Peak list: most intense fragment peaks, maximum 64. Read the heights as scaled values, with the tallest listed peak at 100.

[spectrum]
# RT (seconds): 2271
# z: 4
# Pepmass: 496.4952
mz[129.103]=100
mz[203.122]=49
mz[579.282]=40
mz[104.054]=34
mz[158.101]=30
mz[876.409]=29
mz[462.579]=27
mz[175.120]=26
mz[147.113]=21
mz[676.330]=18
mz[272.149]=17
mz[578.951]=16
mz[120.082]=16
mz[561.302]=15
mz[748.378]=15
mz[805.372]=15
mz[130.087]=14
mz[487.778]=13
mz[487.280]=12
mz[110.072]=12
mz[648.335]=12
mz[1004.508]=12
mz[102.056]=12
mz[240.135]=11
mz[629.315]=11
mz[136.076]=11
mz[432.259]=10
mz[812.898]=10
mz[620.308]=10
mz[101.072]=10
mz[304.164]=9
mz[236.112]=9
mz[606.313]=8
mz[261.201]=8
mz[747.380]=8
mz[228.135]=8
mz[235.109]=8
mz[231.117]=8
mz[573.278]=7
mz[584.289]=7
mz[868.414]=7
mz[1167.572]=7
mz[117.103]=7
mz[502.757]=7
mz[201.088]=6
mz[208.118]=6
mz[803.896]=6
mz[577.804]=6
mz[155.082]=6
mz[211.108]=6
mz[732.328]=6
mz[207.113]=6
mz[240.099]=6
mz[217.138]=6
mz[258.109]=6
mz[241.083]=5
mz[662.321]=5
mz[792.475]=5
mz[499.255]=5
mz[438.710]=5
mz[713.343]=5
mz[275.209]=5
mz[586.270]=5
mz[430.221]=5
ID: MVQEAEKYKAEDEKQ(+0.98)R
Conf.: near certain, 99%
Mods: deamidation on Q15
Chemical formula: C83H135N23O31S
Calculated mass: 1981.9415 Da
Precursor error: +5.1 ppm
Share of listed intensity explained: 46%
Bonds covered: 13 of 15
Protein match: Heat shock cognate 71 kDa protein (HSPA8, P11142)
Protein positions: 518-533
Measured neutral mass: 1981.952 Da
Marked peaks: {"y1": 175.120, "y2": 304.164, "y3": 432.259, "y4": 561.302, "y5": 676.330, "y6": 805.372, "y7": 876.409, "y7++": 438.710, "y8": 1004.508, "y8++": 502.757, "y9": 1167.572, "y9++": 584.289, "y10++": 648.335, "y12++": 748.378, "y12+++": 499.255, "y13++": 812.898, "b2": 231.117, "y3-NH3++": 208.118, "y4-H2O++": 272.149, "y13-H2O++": 803.896, "y14-NH3++": 868.414, "a2": 203.122, "internal EA": 201.088, "internal VQ": 228.135, "internal QE-H2O": 240.099, "internal QE": 258.109, "Imm-Q": 101.072, "Imm-E": 102.056, "Imm-M": 104.054, "Imm-Y": 136.076}

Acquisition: Sample from Homo sapiens. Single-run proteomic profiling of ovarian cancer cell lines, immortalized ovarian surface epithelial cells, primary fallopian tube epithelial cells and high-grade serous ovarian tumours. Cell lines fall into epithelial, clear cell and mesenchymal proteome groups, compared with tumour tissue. Sample details: material: cell line; strain: IOSE397. Digestion enzyme: trypsin. Peptide fragmentation: HCD.